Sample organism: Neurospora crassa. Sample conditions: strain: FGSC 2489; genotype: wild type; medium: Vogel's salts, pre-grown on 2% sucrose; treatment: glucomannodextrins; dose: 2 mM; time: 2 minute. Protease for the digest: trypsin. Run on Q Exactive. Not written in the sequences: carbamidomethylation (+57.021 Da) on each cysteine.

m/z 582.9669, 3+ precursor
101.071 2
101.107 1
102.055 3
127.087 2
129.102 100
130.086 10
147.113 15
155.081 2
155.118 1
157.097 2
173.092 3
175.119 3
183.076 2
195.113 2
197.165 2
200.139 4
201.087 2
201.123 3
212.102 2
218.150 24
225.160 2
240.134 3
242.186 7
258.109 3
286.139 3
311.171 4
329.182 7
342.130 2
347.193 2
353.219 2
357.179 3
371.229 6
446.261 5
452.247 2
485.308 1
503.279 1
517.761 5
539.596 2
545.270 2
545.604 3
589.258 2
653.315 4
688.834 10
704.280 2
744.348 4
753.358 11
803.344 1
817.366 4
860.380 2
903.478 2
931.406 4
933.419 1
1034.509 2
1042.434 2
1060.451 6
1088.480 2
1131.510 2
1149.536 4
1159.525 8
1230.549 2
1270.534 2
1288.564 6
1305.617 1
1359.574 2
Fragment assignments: 101.107 imm(K), 102.055 imm(E), 129.102 y1-H2O, 130.086 y1-NH3, 147.113 y1, 200.139 y2-H2O, 201.123 y2-NH3, 218.150 y2, 225.160 b2-NH3, 242.186 b2, 258.109 int EAG, 329.182 y3-H2O, 347.193 y3, 353.219 b3-H2O, 357.179 int EAGV, 371.229 b3, 446.261 y4, 517.761 y9^2, 545.270 y15^3, 545.604 y15^3 isotope, 653.315 y12^2, 688.834 y13^2, 744.348 y14-H2O^2, 753.358 y14^2, 1034.509 y9, 1149.536 y10, 1305.617 y12
Candidate: LKEAGVDTSREDVEAK
Conf.: confident
Modified residues: none; Theoretical neutral mass: 1745.8796 Da; Intensity explained: 72%; Source protein: Elongation factor 3 (NCU07922, Q7S9Z6); Residues: 523-538; Neutral mass: 1745.879 Da; Order not fixed by the main ion series: G5-V6, T8-D12